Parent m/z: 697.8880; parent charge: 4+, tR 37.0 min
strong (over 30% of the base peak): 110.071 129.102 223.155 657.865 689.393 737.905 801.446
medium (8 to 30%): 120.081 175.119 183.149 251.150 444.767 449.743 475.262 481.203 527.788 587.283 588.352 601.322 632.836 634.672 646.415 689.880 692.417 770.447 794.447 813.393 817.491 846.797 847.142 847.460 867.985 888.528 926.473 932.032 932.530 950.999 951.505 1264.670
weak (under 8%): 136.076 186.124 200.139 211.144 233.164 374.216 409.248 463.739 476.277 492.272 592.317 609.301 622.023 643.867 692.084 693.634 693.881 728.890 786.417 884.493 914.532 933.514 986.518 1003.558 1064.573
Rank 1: HIDDKGFIKFLPLGGFDAKTLTAQR
Match probability: 99%
Theoretical neutral mass: 2787.5072 Da; Intensity explained: 72%; Backbone bonds with an ion: 18 of 24; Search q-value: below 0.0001; Organism: Akkermansia muciniphila; Order not shown by the fragments: G6-F7, P12-L13, G14-F16, A23-Q24
Fragment assignments: 110.071 Imm-H, 120.081 Imm-F, 175.119 y1, 183.149 internal LP-CO, 186.124 internal KG, 200.139 internal AK, 211.144 internal LP, 223.155 a2, 251.150 b2, 374.216 y3, 409.248 y7++, 444.767 y8++, 463.739 b8++, 475.262 y4, 481.203 b4, 492.272 y14+++, 527.788 b9++, 587.283 internal PLGGFD, 588.352 y5, 592.317 b10-H2O++, 601.322 b10++, 609.301 b5, 632.836 y12++, 657.865 b11++, 689.393 y6, 693.634 parent-NH3++++, 693.881 parent-NH3++++ isotope, 737.905 y14++, 794.447 y15++, 813.393 b7, 817.491 y7, 846.797 y23+++, 867.985 y16++, 884.493 y24+++, 888.528 y8, 926.473 b8, 932.032 y17++, 932.530 y17++ isotope, 950.999 b17++, 951.505 b17++ isotope, 986.518 b18++, 1003.558 y9, 1264.670 y12

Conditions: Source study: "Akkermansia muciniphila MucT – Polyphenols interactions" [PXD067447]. Sampled organism(s): Akkermansia muciniphila ATCC BAA-835. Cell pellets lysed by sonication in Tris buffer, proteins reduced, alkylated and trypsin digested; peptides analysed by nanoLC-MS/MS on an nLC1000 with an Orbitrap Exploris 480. enzyme=trypsin. Fragmentation was carried out by HCD, with Orbitrap Exploris 480 as the instrument.